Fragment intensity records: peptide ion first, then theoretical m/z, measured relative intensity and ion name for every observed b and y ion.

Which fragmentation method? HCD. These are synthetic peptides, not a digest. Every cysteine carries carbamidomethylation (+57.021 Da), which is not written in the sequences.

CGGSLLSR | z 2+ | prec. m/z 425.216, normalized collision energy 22
#1 175.119 (96) = y1
#2 218.059 (404) = b2
#3 244.663 (20) = y4 2+
#4 262.151 (486) = y2
#5 275.081 (255) = b3
#6 288.179 (24) = y5 2+
#7 316.690 (10) = y6 2+
#8 362.113 (173) = b4
#9 375.235 (749) = y3
#10 475.197 (78) = b5
#11 488.319 (498) = y4
#12 575.351 (375) = y5
#13 588.281 (46) = b6
#14 632.373 (999) = y6
#15 675.313 (5) = b7
#16 689.394 (686) = y7

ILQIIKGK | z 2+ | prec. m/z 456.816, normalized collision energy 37
#1 147.113 (75) = y1
#2 204.134 (516) = y2
#3 223.160 (5) = y4 2+
#4 227.175 (380) = b2
#5 279.702 (4) = y5 2+
#6 332.229 (999) = y3
#7 343.732 (25) = y6 2+
#8 355.234 (633) = b3
#9 400.274 (54) = y7 2+
#10 445.313 (651) = y4
#11 468.318 (78) = b4
#12 558.397 (581) = y5
#13 686.456 (453) = y6
#14 799.540 (260) = y7

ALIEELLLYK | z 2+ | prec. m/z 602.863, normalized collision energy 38
#1 147.113 (375) = y1
#2 185.128 (999) = b2
#3 298.213 (115) = b3
#4 310.176 (950) = y2
#5 423.260 (693) = y3
#6 427.255 (31) = b4
#7 536.344 (408) = y4
#8 556.298 (52) = b5
#9 649.428 (279) = y5
#10 669.382 (35) = b6
#11 778.471 (490) = y6
#12 907.513 (868) = y7
#13 1020.598 (329) = y8

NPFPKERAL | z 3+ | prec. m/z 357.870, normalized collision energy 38
#1 132.102 (139) = y1
#2 203.139 (40) = y2
#3 308.692 (83) = y5 2+
#4 357.219 (423) = y6 2+
#5 359.240 (276) = y3
#6 430.753 (37) = y7 2+
#7 488.283 (832) = y4
#8 616.378 (999) = y5
#9 713.430 (532) = y6
#10 860.499 (56) = y7

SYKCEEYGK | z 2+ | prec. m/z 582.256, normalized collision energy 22
#1 147.113 (182) = y1
#2 204.134 (141) = y2
#3 251.103 (134) = b2
#4 367.198 (283) = y3
#5 457.208 (999) = y7 2+
#6 496.240 (101) = y4
#7 538.740 (192) = y8 2+
#8 625.283 (131) = y5
#9 785.313 (619) = y6
#10 797.313 (164) = b6
#11 913.408 (450) = y7

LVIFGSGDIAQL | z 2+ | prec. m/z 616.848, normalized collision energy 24
#1 132.102 (544) = y1
#2 213.160 (999) = b2
#3 260.160 (699) = y2
#4 326.244 (620) = b3
#5 331.198 (290) = y3
#6 444.282 (31) = y4
#7 473.312 (202) = b4
#8 530.334 (73) = b5
#9 617.366 (978) = b6
#10 674.387 (29) = b7
#11 703.362 (43) = y7
#12 760.384 (221) = y8
#13 789.414 (752) = b8
#14 902.498 (987) = b9
#15 907.452 (403) = y9
#16 973.535 (588) = b10
#17 1020.536 (208) = y10
#18 1101.594 (258) = b11

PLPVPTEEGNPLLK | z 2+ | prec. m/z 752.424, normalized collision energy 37
#1 147.113 (125) = y1
#2 211.144 (999) = b2
#3 260.197 (200) = y2
#4 308.197 (345) = b3
#5 373.281 (25) = y3
#6 407.265 (104) = b4
#7 470.334 (623) = y4
#8 500.769 (21) = y9 2+
#9 549.295 (517) = y10 2+
#10 584.377 (62) = y5
#11 598.830 (24) = y11 2+
#12 641.398 (202) = y6
#13 734.408 (9) = b7
#14 770.441 (158) = y7
#15 863.451 (8) = b8
#16 899.483 (234) = y8
#17 1000.531 (273) = y9
#18 1034.515 (58) = b10
#19 1097.584 (906) = y10
#20 1196.652 (41) = y11
#21 1293.705 (161) = y12